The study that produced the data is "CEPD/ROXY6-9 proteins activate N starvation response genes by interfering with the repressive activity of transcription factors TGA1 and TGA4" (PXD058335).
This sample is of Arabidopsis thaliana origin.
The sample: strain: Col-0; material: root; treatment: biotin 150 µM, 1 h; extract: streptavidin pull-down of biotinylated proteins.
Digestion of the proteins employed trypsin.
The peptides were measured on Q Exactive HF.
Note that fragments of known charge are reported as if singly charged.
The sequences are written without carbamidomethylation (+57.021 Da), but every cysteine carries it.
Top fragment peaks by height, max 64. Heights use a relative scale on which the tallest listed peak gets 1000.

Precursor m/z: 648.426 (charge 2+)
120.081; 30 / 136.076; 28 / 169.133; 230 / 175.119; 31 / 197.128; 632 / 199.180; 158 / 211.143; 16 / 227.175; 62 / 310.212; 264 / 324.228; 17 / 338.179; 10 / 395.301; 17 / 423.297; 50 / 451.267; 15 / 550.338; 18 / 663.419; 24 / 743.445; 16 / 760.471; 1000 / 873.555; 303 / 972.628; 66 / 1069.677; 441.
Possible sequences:
- LLPVIPLVLYR	0.99
Explained intensity: 99% | Cleavages seen: 9 of 10 | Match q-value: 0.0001 | Observed mass: 1294.837 Da | Order taken from the database: none
Matched peaks: {"Imm-Y": 136.076, "int(PV-CO)": 169.133, "y1": 175.119, "int(PV)": 197.128, "a2": 199.180, "int(LP)": 211.143, "b2": 227.175, "int(LPV)": 310.212, "b3": 324.228, "y2": 338.179, "a4": 395.301, "b4": 423.297, "y3": 451.267, "y4": 550.338, "y5": 663.419, "y6-NH3": 743.445, "y6": 760.471, "y7": 873.555, "y8": 972.628, "y9": 1069.677}